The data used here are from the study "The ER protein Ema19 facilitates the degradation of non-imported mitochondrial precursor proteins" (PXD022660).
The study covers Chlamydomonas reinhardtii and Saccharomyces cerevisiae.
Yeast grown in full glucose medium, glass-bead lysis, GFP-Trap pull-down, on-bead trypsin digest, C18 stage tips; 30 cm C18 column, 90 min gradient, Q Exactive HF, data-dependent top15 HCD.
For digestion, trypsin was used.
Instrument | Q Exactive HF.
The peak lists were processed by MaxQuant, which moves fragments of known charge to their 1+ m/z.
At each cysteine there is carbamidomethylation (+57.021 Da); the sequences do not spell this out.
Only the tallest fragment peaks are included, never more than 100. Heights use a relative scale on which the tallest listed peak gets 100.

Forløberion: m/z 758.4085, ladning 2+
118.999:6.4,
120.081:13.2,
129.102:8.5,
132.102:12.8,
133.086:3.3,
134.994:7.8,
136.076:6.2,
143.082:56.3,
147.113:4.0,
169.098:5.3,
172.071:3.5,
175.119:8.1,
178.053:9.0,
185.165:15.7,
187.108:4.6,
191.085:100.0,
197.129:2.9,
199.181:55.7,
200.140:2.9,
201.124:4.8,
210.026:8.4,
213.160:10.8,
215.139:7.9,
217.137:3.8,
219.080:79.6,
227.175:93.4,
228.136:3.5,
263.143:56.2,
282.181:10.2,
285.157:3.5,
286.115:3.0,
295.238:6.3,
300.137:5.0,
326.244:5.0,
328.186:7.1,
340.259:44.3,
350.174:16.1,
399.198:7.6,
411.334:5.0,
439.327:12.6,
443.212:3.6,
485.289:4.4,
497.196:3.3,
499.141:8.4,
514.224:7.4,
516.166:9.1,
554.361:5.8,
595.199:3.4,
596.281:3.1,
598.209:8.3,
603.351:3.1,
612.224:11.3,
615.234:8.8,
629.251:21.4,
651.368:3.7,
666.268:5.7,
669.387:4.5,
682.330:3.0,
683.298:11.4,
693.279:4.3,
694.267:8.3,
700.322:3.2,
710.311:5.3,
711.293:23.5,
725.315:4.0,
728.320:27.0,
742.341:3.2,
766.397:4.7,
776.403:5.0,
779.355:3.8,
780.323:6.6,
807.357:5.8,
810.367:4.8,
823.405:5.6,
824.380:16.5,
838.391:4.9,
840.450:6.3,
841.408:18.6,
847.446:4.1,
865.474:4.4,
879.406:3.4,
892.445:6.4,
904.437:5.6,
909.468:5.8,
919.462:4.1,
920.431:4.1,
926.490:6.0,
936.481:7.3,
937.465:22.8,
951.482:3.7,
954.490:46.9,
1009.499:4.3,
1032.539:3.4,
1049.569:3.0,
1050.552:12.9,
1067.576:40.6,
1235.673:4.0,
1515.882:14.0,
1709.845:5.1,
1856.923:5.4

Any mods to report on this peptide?
No, nothing to report.

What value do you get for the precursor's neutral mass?
1514.802 Da, i.e. (m/z − 1.00728) × 2.

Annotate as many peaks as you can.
{"y1": 132.102, "a2": 199.181, "b2": 227.175, "y2": 263.143, "internal GNL": 285.157, "internal NGN": 286.115, "internal LIV": 326.244, "internal IVD": 328.186, "b3": 340.259, "y3": 350.174, "internal NGNL": 399.198, "a4": 411.334, "b4": 439.327, "internal IVDD": 443.212, "b5": 554.361, "b6-H2O": 651.368, "b6": 669.387, "b7-NH3": 766.397, "b8": 840.450, "a9": 926.490, "b9-H2O": 936.481, "b9-NH3": 937.465, "b9": 954.490, "b10-H2O": 1049.569, "b10-NH3": 1050.552, "b10": 1067.576, "b12-H2O": 1235.673}

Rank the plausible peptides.
LLIVDDNGNLVSML - 99%

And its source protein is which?
Inosine-5'-monophosphate dehydrogenase 3 (IMD3, P50095, Saccharomyces cerevisiae), residues 212 to 225 (other genes whose proteins hold it: 1).